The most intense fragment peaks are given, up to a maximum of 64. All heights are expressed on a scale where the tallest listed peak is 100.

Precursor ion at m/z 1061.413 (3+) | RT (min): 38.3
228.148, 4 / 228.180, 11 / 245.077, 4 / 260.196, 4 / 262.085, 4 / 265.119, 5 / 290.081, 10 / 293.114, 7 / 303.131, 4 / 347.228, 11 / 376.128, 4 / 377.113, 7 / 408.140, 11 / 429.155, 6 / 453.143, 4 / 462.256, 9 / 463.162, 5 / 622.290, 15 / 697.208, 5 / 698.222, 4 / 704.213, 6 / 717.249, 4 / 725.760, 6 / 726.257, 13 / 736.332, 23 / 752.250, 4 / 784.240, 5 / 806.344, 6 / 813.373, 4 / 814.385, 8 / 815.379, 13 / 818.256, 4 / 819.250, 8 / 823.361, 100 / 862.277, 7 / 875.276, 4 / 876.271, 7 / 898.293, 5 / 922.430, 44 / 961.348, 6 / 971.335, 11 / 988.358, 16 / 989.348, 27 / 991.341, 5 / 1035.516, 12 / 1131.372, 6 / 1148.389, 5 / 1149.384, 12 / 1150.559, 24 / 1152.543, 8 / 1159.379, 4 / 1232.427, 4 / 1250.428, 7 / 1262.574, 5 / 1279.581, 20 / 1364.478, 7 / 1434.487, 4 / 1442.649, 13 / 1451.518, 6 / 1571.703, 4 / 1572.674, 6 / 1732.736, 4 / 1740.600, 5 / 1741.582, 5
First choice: C[+57.0215]PGNC[+57.0215]DN[+0.9840]GLC[+57.0215]TNSC[+57.0215]EYEDLVSNC[+57.0215]DSLK
Chance of being right: 85%
Alternative assignments: -
Calculated monoisotopic mass: 3181.2039 Da | Backbone bonds with an ion: 21 of 26 | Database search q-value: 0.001
What each peak is:
internal ED: 245.077
y_2: 260.196
internal C[+57.0215]T: 262.085
internal EY-CO: 265.119
internal C[+57.0215]E: 290.081
internal EY: 293.114
y_5-NH3++: 303.131
y_3: 347.228
internal C[+57.0215]TN: 376.128
internal SC[+57.0215]E: 377.113
internal YED: 408.140
b_4: 429.155
internal C[+57.0215]EY: 453.143
y_4: 462.256
internal C[+57.0215]TNS: 463.162
y_5: 622.290
b_6: 704.213
y_6: 736.332
y_7-NH3: 806.344
b_7: 819.250
y_7: 823.361
b_8: 876.271
y_8: 922.430
a_9: 961.348
b_9-H2O: 971.335
b_9: 989.348
y_9: 1035.516
b_10-H2O: 1131.372
b_10: 1149.384
y_10: 1150.559
b_11-H2O: 1232.427
b_11: 1250.428
y_11-NH3: 1262.574
y_11: 1279.581
b_12: 1364.478
b_13-NH3: 1434.487
y_12: 1442.649
b_13: 1451.518
y_13: 1571.703
b_15: 1740.600

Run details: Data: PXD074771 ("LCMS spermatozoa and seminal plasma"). Organism of origin: Equus caballus. Sample details: material: spermatozoa (semen pellet). The digesting enzyme was trypsin. Peptides were fragmented with HCD and the spectra were recorded on Q Exactive HF.